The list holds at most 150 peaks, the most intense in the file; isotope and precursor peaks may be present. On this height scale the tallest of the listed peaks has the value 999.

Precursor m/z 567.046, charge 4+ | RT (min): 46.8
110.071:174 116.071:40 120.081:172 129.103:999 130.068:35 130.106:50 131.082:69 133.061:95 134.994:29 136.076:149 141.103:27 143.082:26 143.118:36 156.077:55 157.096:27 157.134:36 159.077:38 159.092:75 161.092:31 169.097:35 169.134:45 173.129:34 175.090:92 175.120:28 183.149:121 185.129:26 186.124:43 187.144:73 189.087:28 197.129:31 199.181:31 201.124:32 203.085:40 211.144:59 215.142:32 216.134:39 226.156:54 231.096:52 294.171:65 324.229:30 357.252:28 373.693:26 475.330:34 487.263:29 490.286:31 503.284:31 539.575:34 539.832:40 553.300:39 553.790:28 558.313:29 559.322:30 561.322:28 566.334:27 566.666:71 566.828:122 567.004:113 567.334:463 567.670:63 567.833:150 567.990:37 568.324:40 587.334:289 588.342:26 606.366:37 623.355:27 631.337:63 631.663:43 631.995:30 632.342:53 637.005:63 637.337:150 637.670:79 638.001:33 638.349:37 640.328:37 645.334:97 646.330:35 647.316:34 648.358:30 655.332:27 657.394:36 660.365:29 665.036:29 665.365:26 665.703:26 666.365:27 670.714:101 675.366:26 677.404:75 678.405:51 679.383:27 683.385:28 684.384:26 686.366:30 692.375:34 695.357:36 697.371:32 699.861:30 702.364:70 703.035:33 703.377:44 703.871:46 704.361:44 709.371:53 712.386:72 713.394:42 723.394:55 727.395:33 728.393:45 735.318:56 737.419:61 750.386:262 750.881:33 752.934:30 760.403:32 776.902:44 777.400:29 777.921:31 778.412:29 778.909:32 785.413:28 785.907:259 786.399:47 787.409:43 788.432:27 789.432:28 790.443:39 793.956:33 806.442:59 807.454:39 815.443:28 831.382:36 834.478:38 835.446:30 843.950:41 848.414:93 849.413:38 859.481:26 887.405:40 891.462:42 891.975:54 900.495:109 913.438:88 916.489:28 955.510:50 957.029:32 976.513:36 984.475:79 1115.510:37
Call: SASRDKTIIMWKLTRDETN
How sure: very likely, 90%
Formula: C96H161N29O32S | Theoretical neutral mass: 2264.1583 Da | Backbone bonds with an ion: 9 of 18 | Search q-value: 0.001 | Source protein: Small ribosomal subunit protein RACK1 (RACK1, P63244) | Residues: 33-51 | Species: Homo sapiens | Observed mass: 2264.155 Da | Stretches of unproven order: S1-A2, S3-K6, M10-W11, T14-T18
Fragment matches:
ion	m/z
y1	133.061
y6	735.318
y7	848.414
y8	976.513
y10²⁺	647.316
y11²⁺	703.871
y12²⁺	760.403
y17³⁺	703.035
b2	159.077
b6	645.334
b7²⁺	373.693
y7-NH3	831.382
y11-NH3²⁺	695.357
b9-NH3	955.510
a2	131.082
imm. W	159.092
y7 M+1	849.413

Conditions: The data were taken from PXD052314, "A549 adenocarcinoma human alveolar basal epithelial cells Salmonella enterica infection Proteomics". Species listed for the study: Escherichia coli and Homo sapiens. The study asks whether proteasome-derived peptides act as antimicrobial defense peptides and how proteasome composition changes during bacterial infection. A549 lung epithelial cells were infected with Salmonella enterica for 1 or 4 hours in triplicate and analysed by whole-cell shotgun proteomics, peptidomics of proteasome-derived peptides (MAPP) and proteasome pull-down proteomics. Sample details: strain: A549; material: cells. The peptides were analyzed without enzymatic digestion. The spectra come from Orbitrap Exploris 480, and fragmentation was by HCD.